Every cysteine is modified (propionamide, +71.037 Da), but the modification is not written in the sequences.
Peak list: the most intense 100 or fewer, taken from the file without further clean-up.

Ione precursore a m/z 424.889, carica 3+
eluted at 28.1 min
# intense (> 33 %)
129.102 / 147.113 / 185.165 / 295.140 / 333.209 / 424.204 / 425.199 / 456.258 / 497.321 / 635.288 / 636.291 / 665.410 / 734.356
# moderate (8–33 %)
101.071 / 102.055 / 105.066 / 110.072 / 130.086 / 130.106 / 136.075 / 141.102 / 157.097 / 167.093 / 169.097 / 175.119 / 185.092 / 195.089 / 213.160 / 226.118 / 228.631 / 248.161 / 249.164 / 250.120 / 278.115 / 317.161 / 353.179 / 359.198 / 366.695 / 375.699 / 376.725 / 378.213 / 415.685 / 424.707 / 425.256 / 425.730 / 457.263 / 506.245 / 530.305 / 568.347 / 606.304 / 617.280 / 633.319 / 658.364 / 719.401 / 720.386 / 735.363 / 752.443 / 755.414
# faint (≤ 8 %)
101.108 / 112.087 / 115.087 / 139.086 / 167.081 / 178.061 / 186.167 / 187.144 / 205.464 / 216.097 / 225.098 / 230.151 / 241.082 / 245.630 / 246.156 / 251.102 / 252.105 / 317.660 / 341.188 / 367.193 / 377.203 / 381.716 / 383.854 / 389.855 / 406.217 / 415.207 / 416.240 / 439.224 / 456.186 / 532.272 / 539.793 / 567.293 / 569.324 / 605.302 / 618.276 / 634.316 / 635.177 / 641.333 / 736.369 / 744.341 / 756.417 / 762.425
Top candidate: GHVSHPQINQR
Assignment confidence: 90%
Modifications: none | Monoisotopic mass: 1271.6483 Da | Bond coverage: 5 of 10 | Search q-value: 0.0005
Peak labels:
101.07: Imm-Q
110.07: Imm-H
112.09: Imm-R-NH3
167.09: a2
175.12: y1
195.09: b2
378.21: y6++
530.31: y4
539.79: y9++
641.33: y5-NH3
658.36: y5
755.41: y6
756.42: y6 isotope

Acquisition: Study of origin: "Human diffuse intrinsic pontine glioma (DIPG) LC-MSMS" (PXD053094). Species sampled: Homo sapiens. The sample: material: anti-Flag immunoprecipitate from whole-cell lysate; extract: Flag affinity pull-down, SDS-PAGE gel bands. Proteolysis: trypsin. Instrument used: Q Exactive HF. Fragmentation used: HCD.